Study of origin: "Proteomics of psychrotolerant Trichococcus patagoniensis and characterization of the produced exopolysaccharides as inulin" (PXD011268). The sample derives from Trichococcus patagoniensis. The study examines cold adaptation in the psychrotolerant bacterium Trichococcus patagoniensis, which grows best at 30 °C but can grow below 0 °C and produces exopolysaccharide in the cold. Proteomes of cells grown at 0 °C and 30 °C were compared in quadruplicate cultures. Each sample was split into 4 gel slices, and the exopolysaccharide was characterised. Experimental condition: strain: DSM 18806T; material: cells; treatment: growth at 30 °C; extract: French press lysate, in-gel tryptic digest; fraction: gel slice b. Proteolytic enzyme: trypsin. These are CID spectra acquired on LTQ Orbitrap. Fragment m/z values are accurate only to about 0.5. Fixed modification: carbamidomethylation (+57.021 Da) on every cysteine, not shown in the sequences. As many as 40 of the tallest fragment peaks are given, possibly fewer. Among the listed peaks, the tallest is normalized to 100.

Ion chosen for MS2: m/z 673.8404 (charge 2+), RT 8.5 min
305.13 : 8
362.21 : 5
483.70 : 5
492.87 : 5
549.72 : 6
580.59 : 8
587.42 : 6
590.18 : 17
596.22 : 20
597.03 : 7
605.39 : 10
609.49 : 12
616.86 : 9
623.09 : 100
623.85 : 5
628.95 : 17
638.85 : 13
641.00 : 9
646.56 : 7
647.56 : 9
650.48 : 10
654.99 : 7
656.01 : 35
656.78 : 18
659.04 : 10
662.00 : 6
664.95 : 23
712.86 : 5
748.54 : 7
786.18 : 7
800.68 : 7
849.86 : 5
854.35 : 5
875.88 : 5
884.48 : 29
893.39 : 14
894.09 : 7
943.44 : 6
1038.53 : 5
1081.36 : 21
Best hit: HQNISKEEAYK (prob. 99%)
Modifications: none | Formula: C58H91N17O20 | Calculated mass: 1345.6626 Da | Precursor mass error: +2.7 ppm | Share of listed intensity explained: 19% | Backbone bonds with an ion: 4 of 10 | Protein match: Oligopeptide transport system ATP-binding protein (C8U37_10837, A0A2T5IKZ8) | Residues whose order the peaks leave open: N3-I4, S5-K6, E7-K11
Fragment ions: 362.21 b3-18 | 596.22 y10-18^2 | 605.39 y10^2 | 638.85 y5 | 664.95 parent-18^2 | 854.35 y7 | 1081.36 y9